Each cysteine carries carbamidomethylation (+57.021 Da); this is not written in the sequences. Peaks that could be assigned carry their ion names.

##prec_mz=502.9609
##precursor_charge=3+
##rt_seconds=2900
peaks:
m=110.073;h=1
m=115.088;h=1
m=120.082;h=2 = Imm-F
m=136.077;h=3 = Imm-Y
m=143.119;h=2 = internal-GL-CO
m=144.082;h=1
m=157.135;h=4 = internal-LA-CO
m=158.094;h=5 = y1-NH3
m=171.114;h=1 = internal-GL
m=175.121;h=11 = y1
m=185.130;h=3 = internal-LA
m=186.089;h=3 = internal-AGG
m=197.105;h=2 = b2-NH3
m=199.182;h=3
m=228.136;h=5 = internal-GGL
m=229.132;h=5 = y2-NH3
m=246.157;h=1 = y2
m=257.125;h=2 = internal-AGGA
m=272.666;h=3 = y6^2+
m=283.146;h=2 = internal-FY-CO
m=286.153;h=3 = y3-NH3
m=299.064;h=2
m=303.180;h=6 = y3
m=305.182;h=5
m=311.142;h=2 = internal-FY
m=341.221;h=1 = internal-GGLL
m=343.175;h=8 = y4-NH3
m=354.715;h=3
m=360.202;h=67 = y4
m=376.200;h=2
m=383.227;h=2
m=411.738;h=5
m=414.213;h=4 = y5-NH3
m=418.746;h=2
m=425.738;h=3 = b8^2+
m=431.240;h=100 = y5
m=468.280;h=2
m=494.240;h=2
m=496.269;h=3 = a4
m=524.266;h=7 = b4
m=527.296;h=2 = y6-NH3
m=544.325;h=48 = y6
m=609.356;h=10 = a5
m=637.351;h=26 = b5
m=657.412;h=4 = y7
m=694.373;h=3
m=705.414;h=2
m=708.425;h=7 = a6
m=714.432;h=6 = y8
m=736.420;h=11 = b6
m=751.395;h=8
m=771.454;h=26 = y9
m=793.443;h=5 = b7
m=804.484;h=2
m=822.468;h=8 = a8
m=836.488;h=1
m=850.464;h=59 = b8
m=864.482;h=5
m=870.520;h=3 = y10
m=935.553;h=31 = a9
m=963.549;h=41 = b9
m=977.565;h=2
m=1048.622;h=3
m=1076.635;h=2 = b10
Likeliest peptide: GRFYLVGGLLAGGAR
Certainty: 99%
Modifications: none
Elemental formula: C69H111N21O17
Theoretical neutral mass: 1505.8467 Da
Explained intensity: 91%
Cleavages seen: 11 of 14
Source protein: Kelch domain-containing protein 9 (KLHDC9, Q8NEP7)
Location: 38-52
Protein's organism: Homo sapiens
Order not shown by the fragments: G1-Y4

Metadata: Species of origin: Homo sapiens. Digestion was done with trypsin. Method used for fragmentation: HCD.